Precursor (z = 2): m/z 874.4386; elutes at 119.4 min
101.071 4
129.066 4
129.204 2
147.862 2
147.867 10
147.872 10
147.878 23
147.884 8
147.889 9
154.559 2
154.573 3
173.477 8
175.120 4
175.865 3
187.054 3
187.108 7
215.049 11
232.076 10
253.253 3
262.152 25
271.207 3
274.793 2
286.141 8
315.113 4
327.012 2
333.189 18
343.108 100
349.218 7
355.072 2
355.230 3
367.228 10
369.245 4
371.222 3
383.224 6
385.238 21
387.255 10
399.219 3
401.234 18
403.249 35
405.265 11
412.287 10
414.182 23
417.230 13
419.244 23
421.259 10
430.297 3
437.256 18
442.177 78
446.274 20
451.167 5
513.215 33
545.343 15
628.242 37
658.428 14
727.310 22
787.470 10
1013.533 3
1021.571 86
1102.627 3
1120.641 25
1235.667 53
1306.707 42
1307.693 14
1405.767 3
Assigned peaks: [(175.120, "y1+"), (262.152, "y2+"), (333.189, "y3+"), (446.274, "y4+"), (545.343, "y5+"), (658.428, "y6+"), (787.470, "y7+"), (1021.571, "y9+"), (1120.641, "y10+"), (1235.667, "y11+"), (1306.707, "y12+"), (1405.767, "y13+"), (215.049, "b2+"), (343.108, "b3+"), (442.177, "b4+"), (513.215, "b5+"), (628.242, "b6+"), (727.310, "b7+"), (1102.627, "y10-H2O+"), (187.054, "a2+"), (315.113, "a3+"), (414.182, "a4+"), (286.141, "internal VAD"), (101.071, "Imm-Q")]
Peptide: C[Pyro-carbamidomethyl]AQVADVFSEIVLASR
How sure: 0.75

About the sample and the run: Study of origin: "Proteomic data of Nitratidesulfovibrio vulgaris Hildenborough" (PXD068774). Species sampled: Nitratidesulfovibrio vulgaris str. Hildenborough. Cell pellets freeze-thaw lysed, deoxycholate, DTT/IAA, in-solution trypsin digestion, BSA spike, C18 ziptip desalting; nanoLC C18 120-min gradient, Orbitrap Fusion positive mode, CID MS2 in ion trap, label-free. Experimental condition: strain: Hildenborough DSM 644; material: whole cell pellet; treatment: no sulfamethoxazole; dose: 0 µM; medium: hydrogen, acetate, sulfate; time: day 31, late stationary phase; extract: tryptic digest of crude extract. The proteins were cleaved with trypsin. Recorded with HCD fragmentation (instrument: Orbitrap Fusion).